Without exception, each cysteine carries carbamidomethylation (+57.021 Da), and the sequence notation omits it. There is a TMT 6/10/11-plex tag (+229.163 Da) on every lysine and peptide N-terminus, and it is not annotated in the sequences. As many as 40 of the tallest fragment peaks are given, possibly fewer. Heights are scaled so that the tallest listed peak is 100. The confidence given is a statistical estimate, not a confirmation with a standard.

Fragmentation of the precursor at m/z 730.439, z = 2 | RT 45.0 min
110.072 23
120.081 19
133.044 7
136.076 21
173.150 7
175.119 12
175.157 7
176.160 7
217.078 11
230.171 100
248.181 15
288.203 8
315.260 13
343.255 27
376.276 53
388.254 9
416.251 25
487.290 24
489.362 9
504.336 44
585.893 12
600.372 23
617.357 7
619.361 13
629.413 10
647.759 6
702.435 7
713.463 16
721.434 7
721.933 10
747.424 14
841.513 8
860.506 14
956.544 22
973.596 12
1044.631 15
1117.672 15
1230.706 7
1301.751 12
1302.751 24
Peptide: WALLQDQK
Estimated confidence: 0.99
Modifications: only the fixed ones; Theoretical neutral mass: 1458.8600 Da; Bond coverage: 7 of 7; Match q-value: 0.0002; Protein: Keratin, type II cytoskeletal 7 (Krt7, A6KCP5); Location: 117-124; Species: Rattus norvegicus; Measured neutral mass: 1458.863 Da; Stretches of unproven order: none
Matched peaks:
110.072 23 n/a
120.081 19 n/a
133.044 7 n/a
136.076 21 n/a
173.150 7 n/a
175.119 12 n/a
175.157 7 n/a
176.160 7 n/a
217.078 11 n/a
230.171 100 cleaved tag
248.181 15 n/a
288.203 8 n/a
315.260 13 n/a
343.255 27 n/a
376.276 53 y1
388.254 9 a1
416.251 25 b1
487.290 24 b2
489.362 9 n/a
504.336 44 y2
585.893 12 n/a
600.372 23 b3
617.357 7 n/a
619.361 13 y3
629.413 10 n/a
647.759 6 n/a
702.435 7 n/a
713.463 16 b4
721.434 7 precursor-H2O^2
721.933 10 precursor-NH3^2
747.424 14 y4
841.513 8 b5
860.506 14 y5
956.544 22 b6
973.596 12 y6
1044.631 15 y7
1117.672 15 n/a
1230.706 7 n/a
1301.751 12 n/a
1302.751 24 n/a

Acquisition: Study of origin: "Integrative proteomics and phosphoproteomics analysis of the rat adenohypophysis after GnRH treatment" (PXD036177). The biological material was derived from Rattus norvegicus. Sample conditions: material: adenohypophysis; multiplexed conditions: negative control and GnRH (gonadorelin) treated. Digestion was done with trypsin. MS2 spectra: HCD, acquired on Q Exactive HF.